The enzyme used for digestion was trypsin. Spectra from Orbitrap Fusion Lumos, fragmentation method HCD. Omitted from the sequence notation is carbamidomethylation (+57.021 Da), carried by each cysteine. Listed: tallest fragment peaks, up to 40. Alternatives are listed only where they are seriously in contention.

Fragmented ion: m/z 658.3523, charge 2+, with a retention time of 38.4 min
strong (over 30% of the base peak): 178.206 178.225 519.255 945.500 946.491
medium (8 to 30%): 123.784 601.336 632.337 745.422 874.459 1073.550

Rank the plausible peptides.
#1 K[GG]QAEILQESR (99%)

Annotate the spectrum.
519.26 = y_4; 632.34 = y_5; 745.42 = y_6; 874.46 = y_7; 945.50 = y_8; 1073.55 = y_9

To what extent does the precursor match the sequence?
The deviation from the calculated m/z of 658.3519 is +0.7 ppm.